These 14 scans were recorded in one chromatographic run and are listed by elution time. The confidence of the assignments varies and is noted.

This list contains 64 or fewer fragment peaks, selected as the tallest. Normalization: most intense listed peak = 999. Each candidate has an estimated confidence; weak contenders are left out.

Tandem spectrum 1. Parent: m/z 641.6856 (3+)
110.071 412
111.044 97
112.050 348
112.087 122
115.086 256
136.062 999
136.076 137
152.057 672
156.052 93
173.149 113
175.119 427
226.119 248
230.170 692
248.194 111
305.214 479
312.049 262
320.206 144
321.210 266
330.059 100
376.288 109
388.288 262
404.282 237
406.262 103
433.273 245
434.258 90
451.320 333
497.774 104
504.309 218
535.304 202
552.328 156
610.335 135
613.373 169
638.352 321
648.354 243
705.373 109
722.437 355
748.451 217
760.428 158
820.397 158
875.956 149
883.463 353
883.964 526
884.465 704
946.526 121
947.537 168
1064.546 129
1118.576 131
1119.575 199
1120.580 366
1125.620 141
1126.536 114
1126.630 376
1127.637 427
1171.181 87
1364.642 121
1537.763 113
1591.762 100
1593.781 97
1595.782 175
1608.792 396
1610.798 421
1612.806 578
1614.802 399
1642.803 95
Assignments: 451.320 (y1 +K[TMTpro]); 722.437 (y4 +PSS); 552.328 (y7++ +RPQ); 638.352 (y9++ +GD); 404.282 (b1 +[TMTpro]-V); 648.354 (b3 +ED); 705.373 (b4 +G); 820.397 (b5 +D); 376.288 (a1); 112.087 (immonium R-NH3); 305.214 (cleaved tag)
Call: [TMTpro]-VEDGDRPQPSSK[TMTpro] (fairly confident, 90%)
Elemental formula: C69[13C]14H137N19[15N]4O28; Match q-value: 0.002; Organism: Homo sapiens

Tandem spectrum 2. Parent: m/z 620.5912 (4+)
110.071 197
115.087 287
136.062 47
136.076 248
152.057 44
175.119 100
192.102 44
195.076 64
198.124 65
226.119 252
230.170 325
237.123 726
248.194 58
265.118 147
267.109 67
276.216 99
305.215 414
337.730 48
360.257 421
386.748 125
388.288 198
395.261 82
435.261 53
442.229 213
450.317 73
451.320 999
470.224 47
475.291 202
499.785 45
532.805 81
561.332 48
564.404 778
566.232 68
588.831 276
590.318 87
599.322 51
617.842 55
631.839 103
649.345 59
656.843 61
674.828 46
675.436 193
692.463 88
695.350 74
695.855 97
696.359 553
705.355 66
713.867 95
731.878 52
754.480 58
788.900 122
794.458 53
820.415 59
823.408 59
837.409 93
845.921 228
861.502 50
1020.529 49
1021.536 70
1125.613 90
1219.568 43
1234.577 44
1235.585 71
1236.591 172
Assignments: 451.320 (y1 +K[TMTpro]); 564.404 (y2 +L); 692.463 (y3 +Q); 395.261 (y4++ +P); 265.118 (b2 +TY); 1125.613 (b7); 631.839 (b8++ +H); 696.359 (b9++ +E); 731.878 (b10++ +A); 788.900 (b11++ +N); 845.921 (b12++ +N); 675.436 (y3-NH3); 386.748 (y4-NH3++); 837.409 (b12-NH3++); 237.123 (a2); 198.124 (int. PQ-CO); 226.119 (int. PQ); 267.109 (int. HE); 110.071 (immonium H); 136.076 (immonium Y); 305.215 (cleaved tag)
Call: TYEEGLK[TMTpro]HEANNPQLK[TMTpro] (confident, 99%)
Elemental formula: C97[13C]14H177N25[15N]4O34; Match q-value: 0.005; Organism: Homo sapiens

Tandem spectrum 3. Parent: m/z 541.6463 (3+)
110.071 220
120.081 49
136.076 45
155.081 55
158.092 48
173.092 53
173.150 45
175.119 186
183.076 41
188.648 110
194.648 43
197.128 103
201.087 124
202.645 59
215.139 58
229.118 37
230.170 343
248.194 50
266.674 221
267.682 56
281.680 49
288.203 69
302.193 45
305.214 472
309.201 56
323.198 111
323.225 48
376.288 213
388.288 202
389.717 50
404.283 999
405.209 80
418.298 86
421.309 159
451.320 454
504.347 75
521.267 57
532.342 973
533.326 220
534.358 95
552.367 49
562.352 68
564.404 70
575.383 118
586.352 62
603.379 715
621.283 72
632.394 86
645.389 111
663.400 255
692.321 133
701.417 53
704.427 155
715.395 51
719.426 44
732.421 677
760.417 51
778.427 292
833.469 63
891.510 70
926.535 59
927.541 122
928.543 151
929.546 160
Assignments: 451.320 (y1 +K[TMTpro]); 534.358 (y2 +T[Dehydrated]); 267.682 (y2++); 663.400 (y3 +E); 778.427 (y4 +D); 389.717 (y4++); 891.510 (y5 +L); 404.283 (b1 +[TMTpro]-V); 532.342 (b2 +Q); 603.379 (b3 +A); 732.421 (b4 +E); 645.389 (y3-H2O); 323.198 (y3-H2O++); 760.417 (y4-H2O); 586.352 (b3-NH3); 715.395 (b4-NH3); 376.288 (a1); 504.347 (a2); 575.383 (a3); 704.427 (a4); 173.092 (int. AE-CO); 183.076 (int. AE-H2O); 201.087 (int. AE); 229.118 (int. LD); 305.214 (cleaved tag)
Call: [TMTpro]-VQAELDET[Dehydrated]K[TMTpro] (tentative, 45%); or [TMTpro]-VQAELDE[Dehydrated]TK[TMTpro] (tentative, 45%)
Localization is not certain.
Organism: Homo sapiens

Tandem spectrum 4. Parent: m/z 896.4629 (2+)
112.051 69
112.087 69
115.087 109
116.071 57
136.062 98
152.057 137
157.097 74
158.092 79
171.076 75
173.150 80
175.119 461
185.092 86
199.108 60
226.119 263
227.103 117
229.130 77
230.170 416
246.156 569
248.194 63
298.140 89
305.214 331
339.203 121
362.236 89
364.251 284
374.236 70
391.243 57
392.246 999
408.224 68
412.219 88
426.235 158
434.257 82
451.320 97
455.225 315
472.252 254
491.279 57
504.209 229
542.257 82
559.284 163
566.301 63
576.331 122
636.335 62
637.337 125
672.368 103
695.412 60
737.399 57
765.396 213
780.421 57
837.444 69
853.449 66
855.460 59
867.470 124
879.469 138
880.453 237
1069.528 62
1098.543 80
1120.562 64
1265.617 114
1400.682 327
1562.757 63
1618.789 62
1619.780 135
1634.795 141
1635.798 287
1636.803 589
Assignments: 175.119 (y1 +R); 246.156 (y2 +A); 472.252 (y4 +PE); 559.284 (y5 +S); 672.368 (y6 +L); 1069.528 (y10); 1400.682 (y13 +PSF); 392.246 (b1 +[TMTpro]-S); 576.331 (b3 +PS); 780.421 (b5 +FG); 1120.562 (b8 +DPQ); 158.092 (y1-NH3); 229.130 (y2-NH3); 455.225 (y4-NH3); 542.257 (y5-NH3); 879.469 (y8-H2O); 880.453 (y8-NH3); 364.251 (a1); 157.097 (int. PS-CO); 185.092 (int. PS); 199.108 (int. PE-CO); 226.119 (int. PQ); 227.103 (int. PE); 298.140 (int. PEA); 339.203 (int. PQL); 426.235 (int. PQLS); 504.209 (int. PSFGD); 112.087 (immonium R-NH3); 305.214 (cleaved tag)
Call: [TMTpro]-SPSFGDPQLSPEAR (confident, 99%)
Elemental formula: C72[13C]7H123N19[15N]2O26; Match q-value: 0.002; Organism: Homo sapiens

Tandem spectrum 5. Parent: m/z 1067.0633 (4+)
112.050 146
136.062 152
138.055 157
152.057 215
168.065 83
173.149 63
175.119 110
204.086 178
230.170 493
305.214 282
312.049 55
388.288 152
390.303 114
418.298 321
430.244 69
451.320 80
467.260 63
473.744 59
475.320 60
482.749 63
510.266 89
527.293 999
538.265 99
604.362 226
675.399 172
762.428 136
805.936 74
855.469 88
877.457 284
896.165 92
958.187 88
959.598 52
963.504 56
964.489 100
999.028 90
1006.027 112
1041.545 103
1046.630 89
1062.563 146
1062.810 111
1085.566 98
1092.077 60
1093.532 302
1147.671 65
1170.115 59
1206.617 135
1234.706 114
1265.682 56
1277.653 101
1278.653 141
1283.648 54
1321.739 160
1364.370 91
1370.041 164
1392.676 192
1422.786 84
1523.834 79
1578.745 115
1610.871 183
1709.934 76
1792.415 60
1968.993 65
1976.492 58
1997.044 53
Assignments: 175.119 (y1 +R); 430.244 (y4 +PTG); 527.293 (y5 +P); 959.598 (y6 +K[TMTpro]); 1046.630 (y7 +S); 1147.671 (y8 +T); 1234.706 (y9 +S); 1321.739 (y10 +S); 1422.786 (y11 +T); 1523.834 (y12 +T); 1610.871 (y13 +S); 805.936 (y13++); 1709.934 (y14 +V); 855.469 (y14++); 963.504 (y16++ +SE); 1997.044 (y17 +A); 999.028 (y17++); 1092.077 (y19++ +SV); 896.165 (y21+++ +K[TMTpro]A); 958.187 (y23+++ +AD); 418.298 (b1 +[TMTpro]-L); 475.320 (b2 +G); 604.362 (b3 +E); 675.399 (b4 +A); 762.428 (b5 +S); 877.457 (b6 +D); 964.489 (b7 +S); 1093.532 (b8 +E); 1206.617 (b9 +L); 1277.653 (b10 +A); 1392.676 (b11 +D); 1578.745 (b13 +AD); 1006.027 (b14++ +K[TMTpro]); 1041.545 (b15++ +A); 1170.115 (b18++ +SVA); 510.266 (y5-NH3); 390.303 (a1); 1062.563 (prec-NH3++++); 305.214 (cleaved tag); 1062.810 (prec-NH3++++ isotope); 1278.653 (b10 isotope)
Call: [TMTpro]-LGEASDSELADADK[TMTpro]ASVASEVSTTSSTSK[TMTpro]PPTGR with an M+1 precursor (confident, 99%)
Elemental formula: C160[13C]21H302N42[15N]6O68; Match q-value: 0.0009; Organism: Homo sapiens

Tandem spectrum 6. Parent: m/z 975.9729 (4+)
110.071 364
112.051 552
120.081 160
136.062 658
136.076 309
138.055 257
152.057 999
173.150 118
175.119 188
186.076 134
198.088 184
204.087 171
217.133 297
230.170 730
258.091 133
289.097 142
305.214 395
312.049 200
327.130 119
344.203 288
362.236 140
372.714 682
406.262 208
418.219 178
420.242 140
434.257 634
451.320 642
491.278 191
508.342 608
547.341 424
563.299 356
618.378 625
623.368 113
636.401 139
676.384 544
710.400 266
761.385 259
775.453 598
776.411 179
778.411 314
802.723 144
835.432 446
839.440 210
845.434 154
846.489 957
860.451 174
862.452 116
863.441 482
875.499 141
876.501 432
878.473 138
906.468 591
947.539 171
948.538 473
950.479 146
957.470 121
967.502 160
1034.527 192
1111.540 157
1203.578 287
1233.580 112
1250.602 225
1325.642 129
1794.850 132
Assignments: 451.320 (y1 +K[TMTpro]); 508.342 (y2 +G); 623.368 (y3 +D); 710.400 (y4 +S); 839.440 (y5 +E); 967.502 (y6 +Q); 1203.578 (y18++); 802.723 (y18+++); 1325.642 (y20++ +PF); 434.257 (b1 +[TMTpro]-E); 547.341 (b2 +I); 618.378 (b3 +A); 778.411 (b4 +C[Carbamidomethyl]); 835.432 (b5 +G); 906.468 (b6 +A); 1034.527 (b7 +Q); 1250.602 (b9 +SE); 950.479 (y6-NH3); 1233.580 (b9-NH3); 406.262 (a1); 878.473 (a6); 289.097 (int. AC[Carbamidomethyl]G); 110.071 (immonium H); 120.081 (immonium F); 136.076 (immonium Y); 305.214 (cleaved tag)
Call: [TMTpro]-EIAC[Carbamidomethyl]GAQSEPFPC[Carbamidomethyl]MTPRPEGLHYQESDGK[TMTpro] with an M+1 precursor (confident, 99%)
Elemental formula: C155[13C]14H261N41[15N]4O54S3; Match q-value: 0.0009; Organism: Homo sapiens

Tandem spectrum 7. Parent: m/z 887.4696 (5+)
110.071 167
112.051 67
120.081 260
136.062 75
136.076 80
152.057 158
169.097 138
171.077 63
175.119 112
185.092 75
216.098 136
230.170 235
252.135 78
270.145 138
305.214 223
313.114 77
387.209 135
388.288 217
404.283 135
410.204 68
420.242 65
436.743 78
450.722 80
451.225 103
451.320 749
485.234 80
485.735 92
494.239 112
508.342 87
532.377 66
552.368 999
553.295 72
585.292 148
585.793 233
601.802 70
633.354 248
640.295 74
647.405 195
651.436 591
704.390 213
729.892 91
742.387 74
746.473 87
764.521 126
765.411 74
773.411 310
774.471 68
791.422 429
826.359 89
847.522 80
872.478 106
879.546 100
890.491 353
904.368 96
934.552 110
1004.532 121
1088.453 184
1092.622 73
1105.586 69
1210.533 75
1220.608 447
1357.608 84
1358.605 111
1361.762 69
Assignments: 451.320 (y1 +K[TMTpro]); 552.368 (y2 +T); 651.436 (y3 +V); 764.521 (y4 +I); 879.546 (y5 +D); 404.283 (b1 +[TMTpro]-V); 633.354 (b3 +ND); 704.390 (b4 +A); 791.422 (b5 +S); 890.491 (b6 +V); 1004.532 (b7 +N); 1105.586 (b8 +T); 1220.608 (b9 +D); 773.411 (b5-H2O); 872.478 (b6-H2O); 169.097 (int. PA); 185.092 (int. PS); 216.098 (int. NT); 252.135 (int. PAT-H2O); 270.145 (int. PAT); 532.377 (int. VK[TMTpro]); 647.405 (int. DVK[TMTpro]); 746.473 (int. VDVK[TMTpro]); 120.081 (immonium F); 305.214 (cleaved tag)
Call: [TMTpro]-VNDASVNTDPATSASTVDVK[TMTpro]PSPSAAEADFDIVTK[TMTpro] with an M+1 precursor (fairly confident, 90%)
Elemental formula: C173[13C]21H314N42[15N]6O68; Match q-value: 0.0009; Organism: Homo sapiens

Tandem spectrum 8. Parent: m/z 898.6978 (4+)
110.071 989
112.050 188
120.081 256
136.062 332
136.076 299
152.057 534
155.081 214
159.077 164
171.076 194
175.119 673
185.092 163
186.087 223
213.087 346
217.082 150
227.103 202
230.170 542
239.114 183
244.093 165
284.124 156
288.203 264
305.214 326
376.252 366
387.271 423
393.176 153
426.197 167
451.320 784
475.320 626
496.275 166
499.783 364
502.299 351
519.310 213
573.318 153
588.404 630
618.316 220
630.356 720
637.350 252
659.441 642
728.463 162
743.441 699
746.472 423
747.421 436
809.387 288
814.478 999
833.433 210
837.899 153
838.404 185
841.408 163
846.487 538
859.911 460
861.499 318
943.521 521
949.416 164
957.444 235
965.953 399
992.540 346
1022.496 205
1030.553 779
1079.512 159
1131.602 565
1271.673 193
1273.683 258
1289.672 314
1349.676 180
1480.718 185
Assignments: 175.119 (y1 +R); 288.203 (y2 +I); 387.271 (y3 +V); 502.299 (y4 +D); 630.356 (y5 +Q); 743.441 (y6 +I); 814.478 (y7 +A); 943.521 (y8 +E); 1030.553 (y9 +S); 1131.602 (y10 +T); 1289.672 (y12 +GT); 376.252 (b1 +[TMTpro]-A); 475.320 (b2 +V); 588.404 (b3 +L); 659.441 (b4 +A); 746.472 (b5 +S); 992.540 (b7 +MD); 1349.676 (b10 +NEN); 1480.718 (b11 +M); 809.387 (b12++ +H); 859.911 (b13++ +T); 728.463 (b5-H2O); 159.077 (int. AS); 186.087 (int. GQ); 217.082 (int. SE); 239.114 (int. HT); 244.093 (int. NE); 110.071 (immonium H); 305.214 (cleaved tag)
Call: [TMTpro]-AVLASMDNENMHTP[Oxidation]DIGGQGTTSEAIQDVIR with an M+1 precursor (fairly confident, 85%)
Elemental formula: C142[13C]7H245N41[15N]2O55S2; Organism: Homo sapiens

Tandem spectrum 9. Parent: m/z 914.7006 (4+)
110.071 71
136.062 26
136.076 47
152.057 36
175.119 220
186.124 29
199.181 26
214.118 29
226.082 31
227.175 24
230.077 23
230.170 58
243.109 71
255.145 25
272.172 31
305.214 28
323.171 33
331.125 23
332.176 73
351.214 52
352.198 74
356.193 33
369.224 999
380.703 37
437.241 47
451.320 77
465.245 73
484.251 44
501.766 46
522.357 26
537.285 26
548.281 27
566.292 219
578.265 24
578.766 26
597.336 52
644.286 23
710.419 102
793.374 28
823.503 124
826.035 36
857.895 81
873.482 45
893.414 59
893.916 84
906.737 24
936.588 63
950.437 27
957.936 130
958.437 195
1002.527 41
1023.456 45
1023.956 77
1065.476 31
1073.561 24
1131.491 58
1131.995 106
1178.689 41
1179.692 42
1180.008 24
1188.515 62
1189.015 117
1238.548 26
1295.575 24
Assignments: 175.119 (y1 +R); 272.172 (y2 +P); 369.224 (y3 +P); 484.251 (y4 +D); 597.336 (y5 +L); 710.419 (y6 +L); 823.503 (y7 +L); 936.588 (y8 +L); 1178.689 (y10 +NQ); 465.245 (b1 +[TMTpro]-C[Carbamidomethyl]); 566.292 (b2 +T); 873.482 (b5 +PPI); 1002.527 (b6 +E); 1073.561 (b7 +A); 793.374 (b11++); 857.895 (b12++ +E); 893.414 (b13++ +A); 957.936 (b14++ +E); 1023.456 (b15++ +M); 1131.491 (b17++ +TD); 1188.515 (b18++ +N); 255.145 (y2-NH3); 351.214 (y3-H2O); 352.198 (y3-NH3); 548.281 (b2-H2O); 1065.476 (b16-NH3++); 1180.008 (b18-NH3++); 186.124 (int. NV-CO); 199.181 (int. LL-CO); 214.118 (int. NV); 227.175 (int. LL); 230.077 (int. DN); 243.109 (int. NQ); 331.125 (int. TDN); 356.193 (int. NQL); 437.241 (int. PPIE); 110.071 (immonium H); 305.214 (cleaved tag); 893.916 (b13++ isotope); 958.437 (b14++ isotope); 1023.956 (b15++ isotope); 1131.995 (b17++ isotope); 1179.692 (y10 isotope); 1189.015 (b18++ isotope)
Call: [TMTpro]-C[Carbamidomethyl]TPPIEASQC[Carbamidomethyl]HEAEMTDNVNQLLLLDPPR with an M+3 precursor (fairly confident, 95%)
Elemental formula: C148[13C]7H251N41[15N]2O52S3; Organism: Homo sapiens

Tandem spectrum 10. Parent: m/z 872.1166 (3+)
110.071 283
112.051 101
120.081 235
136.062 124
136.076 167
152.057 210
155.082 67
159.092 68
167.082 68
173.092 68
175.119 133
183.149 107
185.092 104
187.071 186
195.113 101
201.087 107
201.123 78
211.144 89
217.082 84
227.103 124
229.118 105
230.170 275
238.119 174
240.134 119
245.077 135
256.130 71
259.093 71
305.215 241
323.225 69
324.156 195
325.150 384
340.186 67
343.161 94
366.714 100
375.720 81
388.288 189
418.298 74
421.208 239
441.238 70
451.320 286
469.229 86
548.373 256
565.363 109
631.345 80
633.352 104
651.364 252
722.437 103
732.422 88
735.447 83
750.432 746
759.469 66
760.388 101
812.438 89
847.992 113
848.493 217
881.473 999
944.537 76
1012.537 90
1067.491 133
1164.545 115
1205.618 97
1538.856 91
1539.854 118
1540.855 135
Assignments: 1067.491 (y10); 1164.545 (y11 +P); 651.364 (b4); 750.432 (b5 +V); 881.473 (b6 +M); 187.071 (y2-H2O); 633.352 (b4-H2O); 732.422 (b5-H2O); 1205.618 (b10-H2O); 722.437 (a5); 238.119 (int. PSA-H2O); 256.130 (int. PSA); 324.156 (int. PPE); 340.186 (int. EPI); 343.161 (int. PSAS); 421.208 (int. PPPE); 469.229 (int. EPIE); 631.345 (int. PPPEPI); 305.215 (cleaved tag)
Call: [TMTpro]-GTSTVMPSASLLPPPEPIEEAEG with an M+1 precursor (tentative, 60%)

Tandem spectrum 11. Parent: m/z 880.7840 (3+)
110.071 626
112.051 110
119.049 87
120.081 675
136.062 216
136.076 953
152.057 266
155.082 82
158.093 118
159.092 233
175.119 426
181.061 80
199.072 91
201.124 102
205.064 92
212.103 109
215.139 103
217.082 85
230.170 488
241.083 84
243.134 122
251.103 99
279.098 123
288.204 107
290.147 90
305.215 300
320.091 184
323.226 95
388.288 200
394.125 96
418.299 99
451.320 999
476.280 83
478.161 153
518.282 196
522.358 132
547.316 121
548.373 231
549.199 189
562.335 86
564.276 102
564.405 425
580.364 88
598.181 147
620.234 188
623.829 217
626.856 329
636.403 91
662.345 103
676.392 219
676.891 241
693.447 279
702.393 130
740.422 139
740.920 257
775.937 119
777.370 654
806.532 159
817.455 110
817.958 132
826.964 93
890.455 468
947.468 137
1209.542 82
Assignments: 451.320 (y1 +K[TMTpro]); 564.405 (y2 +L); 693.447 (y3 +E); 806.532 (y4 +L); 476.280 (b2 +[TMTpro]-GN); 547.316 (b3 +A); 662.345 (b4 +N[Deamidated]); 777.370 (b5 +D); 890.455 (b6 +I); 947.468 (b7 +G); 1209.542 (b9 +M[Oxidation]D); 320.091 (int. GM[Oxidation]D); 394.125 (int. DYD); 136.076 (immonium Y); 305.215 (cleaved tag)
Call: [TMTpro]-GNAN[Deamidated]DIGM[Oxidation]DYDYALLELK[TMTpro] (confident, 99%)
Elemental formula: C104[13C]14H184N22[15N]4O39S; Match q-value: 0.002; Organism: Homo sapiens

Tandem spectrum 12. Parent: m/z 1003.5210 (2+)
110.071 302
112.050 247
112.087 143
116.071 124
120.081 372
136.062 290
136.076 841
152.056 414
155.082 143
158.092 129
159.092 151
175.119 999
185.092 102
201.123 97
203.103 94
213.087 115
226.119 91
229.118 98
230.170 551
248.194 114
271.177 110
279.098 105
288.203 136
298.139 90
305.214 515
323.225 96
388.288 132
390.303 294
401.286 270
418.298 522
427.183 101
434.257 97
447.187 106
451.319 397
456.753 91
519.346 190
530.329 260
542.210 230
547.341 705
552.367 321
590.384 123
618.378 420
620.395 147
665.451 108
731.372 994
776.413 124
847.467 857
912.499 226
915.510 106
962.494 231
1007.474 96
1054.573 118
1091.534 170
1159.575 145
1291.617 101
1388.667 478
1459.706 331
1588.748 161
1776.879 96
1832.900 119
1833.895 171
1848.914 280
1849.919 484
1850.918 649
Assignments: 175.119 (y1 +R); 288.203 (y2 +L); 401.286 (y3 +I); 530.329 (y4 +E); 847.467 (y6 +VW[Dioxidation]); 962.494 (y7 +D); 1091.534 (y8 +E); 1291.617 (y10 +AE); 1388.667 (y11 +P); 1459.706 (y12 +A); 1588.748 (y13 +E); 418.298 (b1 +[TMTpro]-L); 547.341 (b2 +E); 618.378 (b3 +A); 915.510 (b6 +PAE); 1159.575 (b8 +ED); 158.092 (y1-NH3); 271.177 (y2-NH3); 731.372 (y5-NH3); 390.303 (a1); 519.346 (a2); 590.384 (a3); 298.139 (int. EAP); 427.183 (int. PAEE); 447.187 (int. VW[Dioxidation]E); 542.210 (int. PAEED); 112.087 (immonium R-NH3); 159.092 (immonium W); 305.214 (cleaved tag)
Call: [TMTpro]-LEAPAEEDVW[Dioxidation]EILR (fairly confident, 90%)
Elemental formula: C83[13C]7H141N19[15N]2O30; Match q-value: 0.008; Organism: Homo sapiens

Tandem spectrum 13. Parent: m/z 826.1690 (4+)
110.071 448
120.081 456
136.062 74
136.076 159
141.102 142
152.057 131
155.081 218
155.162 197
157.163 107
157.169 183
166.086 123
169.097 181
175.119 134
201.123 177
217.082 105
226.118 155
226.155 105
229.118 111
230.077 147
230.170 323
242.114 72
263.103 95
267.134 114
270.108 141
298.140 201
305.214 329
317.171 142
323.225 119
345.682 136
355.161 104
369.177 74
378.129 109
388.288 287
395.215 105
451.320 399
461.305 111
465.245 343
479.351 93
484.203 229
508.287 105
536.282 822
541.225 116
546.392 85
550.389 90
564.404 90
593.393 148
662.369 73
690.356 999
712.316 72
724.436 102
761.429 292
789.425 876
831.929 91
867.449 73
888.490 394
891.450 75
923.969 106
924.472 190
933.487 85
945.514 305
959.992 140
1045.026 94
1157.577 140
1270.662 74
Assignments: 166.086 (y1 +F); 267.134 (y2 +T); 1157.577 (y7); 1270.662 (y8 +I); 465.245 (b1 +[TMTpro]-C[Carbamidomethyl]); 536.282 (b2 +A); 690.356 (b4 +PG); 789.425 (b5 +V); 888.490 (b6 +V); 945.514 (b7 +G); 508.287 (a2); 761.429 (a5); 226.118 (int. APG); 298.140 (int. PAE); 355.161 (int. GPAE); 369.177 (int. PAEA); 378.129 (int. DFD); 484.203 (int. PAEAD); 120.081 (immonium F); 305.214 (cleaved tag)
Call: [TMTpro]-C[Carbamidomethyl]APGVVGPAEADIDFDIIK[TMTpro]NDNDTF (fairly confident, 90%)
Elemental formula: C133[13C]14H227N31[15N]4O48S; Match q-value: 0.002; Organism: Homo sapiens

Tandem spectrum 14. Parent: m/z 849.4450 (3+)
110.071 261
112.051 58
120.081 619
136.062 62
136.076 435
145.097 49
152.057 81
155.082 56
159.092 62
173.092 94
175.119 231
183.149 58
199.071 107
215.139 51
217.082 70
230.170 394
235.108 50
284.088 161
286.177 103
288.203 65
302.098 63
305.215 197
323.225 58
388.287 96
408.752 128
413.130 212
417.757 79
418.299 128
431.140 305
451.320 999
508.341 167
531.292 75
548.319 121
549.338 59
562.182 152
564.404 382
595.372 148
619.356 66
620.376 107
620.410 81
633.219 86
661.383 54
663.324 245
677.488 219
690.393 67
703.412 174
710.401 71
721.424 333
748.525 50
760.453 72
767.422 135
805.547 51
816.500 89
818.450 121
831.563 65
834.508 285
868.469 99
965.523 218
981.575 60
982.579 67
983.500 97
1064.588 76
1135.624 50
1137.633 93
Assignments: 451.320 (y1 +K[TMTpro]); 508.341 (y2 +G); 595.372 (y3 +S); 710.401 (y4 +D); 767.422 (y5 +G); 868.469 (y6 +T); 983.500 (y7 +D); 418.299 (b1 +[TMTpro]-L); 549.338 (b2 +M); 620.376 (b3 +A); 721.424 (b4 +T); 834.508 (b5 +L); 981.575 (b6 +F); 703.412 (b4-H2O); 816.500 (b5-H2O); 1137.633 (b8-H2O); 145.097 (int. AT-CO); 155.082 (int. AT-H2O); 173.092 (int. AT); 199.071 (int. DT-H2O); 215.139 (int. TL); 217.082 (int. DT); 235.108 (int. FS); 286.177 (int. ATL); 120.081 (immonium F); 136.076 (immonium Y); 305.215 (cleaved tag); 982.579 (b6 isotope)
Call: [TMTpro]-LMATLFSSYATADTGDSGK[TMTpro] with an M+2 precursor (confident, 99%)
Elemental formula: C99[13C]14H180N22[15N]4O37S; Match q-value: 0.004; Organism: Homo sapiens

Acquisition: The biological material was derived from Homo sapiens. Cleaved with trypsin. Instrument = Orbitrap Exploris 480; fragmentation = HCD.